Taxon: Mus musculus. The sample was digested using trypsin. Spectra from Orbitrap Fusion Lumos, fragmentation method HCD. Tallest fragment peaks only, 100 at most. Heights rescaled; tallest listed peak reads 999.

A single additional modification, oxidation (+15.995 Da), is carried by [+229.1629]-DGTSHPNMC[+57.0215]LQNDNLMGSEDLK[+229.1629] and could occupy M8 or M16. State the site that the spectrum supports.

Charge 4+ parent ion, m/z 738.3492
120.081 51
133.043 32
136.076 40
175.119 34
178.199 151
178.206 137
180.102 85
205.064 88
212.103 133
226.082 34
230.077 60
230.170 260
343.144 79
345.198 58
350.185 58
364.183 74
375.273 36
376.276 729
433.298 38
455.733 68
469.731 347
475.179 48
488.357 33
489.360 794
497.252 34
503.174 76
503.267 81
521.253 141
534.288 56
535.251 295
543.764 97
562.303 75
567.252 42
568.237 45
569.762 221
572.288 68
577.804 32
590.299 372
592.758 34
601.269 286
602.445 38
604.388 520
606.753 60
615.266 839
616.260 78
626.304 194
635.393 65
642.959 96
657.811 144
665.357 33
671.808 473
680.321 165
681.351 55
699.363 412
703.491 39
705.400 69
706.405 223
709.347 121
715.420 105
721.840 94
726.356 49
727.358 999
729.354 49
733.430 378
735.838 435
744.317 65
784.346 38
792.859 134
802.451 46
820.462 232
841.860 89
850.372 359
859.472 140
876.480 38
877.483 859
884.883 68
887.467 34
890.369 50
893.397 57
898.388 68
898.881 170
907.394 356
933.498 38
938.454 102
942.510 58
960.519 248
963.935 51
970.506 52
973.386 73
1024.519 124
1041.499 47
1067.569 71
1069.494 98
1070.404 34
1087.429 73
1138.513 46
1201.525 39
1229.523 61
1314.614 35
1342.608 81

The site is M16: [+229.1629]-DGTSHPNMC[+57.0215]LQNDNLM[+15.9949]GSEDLK[+229.1629]. b9++ at 615.266, b10++ at 671.808 and b11++ at 735.838 will fit M16 but will not fit M8.

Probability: 99%
Annotated peaks:
  133.043 C(cam) immonium
  205.064 int M[+15.9949]G
  212.103 int PN
  230.077 int ND
  230.170 cleaved tag
  343.144 int PNM
  345.198 b1
  364.183 b5++
  376.276 y1
  469.731 b7++
  489.360 y2
  503.174 int PNMC[+57.0215]
  503.267 b3
  535.251 b8++
  562.303 a4
  572.288 b4-H2O
  590.299 b4
  604.388 y3
  606.753 b9-NH3++
  615.266 b9++
  616.260 int PNMC[+57.0215]L
  671.808 b10++
  699.363 a5
  709.347 b5-H2O
  715.420 y4-H2O
  727.358 b5
  733.430 y4
  735.838 b11++
  744.317 int PNMC[+57.0215]LQ
  784.346 b12-NH3++
  792.859 b12++
  802.451 y5-H2O
  820.462 y5
  841.860 b13-NH3++
  850.372 b13++
  859.472 y6-H2O
  877.483 y6
  898.388 b14-H2O++
  898.881 b14-NH3++
  907.394 b14++
  938.454 b7
  960.519 y7-CH4SO
  963.935 b15++
  1024.519 y7
  1041.499 a8
  1069.494 b8
  1201.525 a9
  1229.523 b9
  1314.614 a10
  1342.608 b10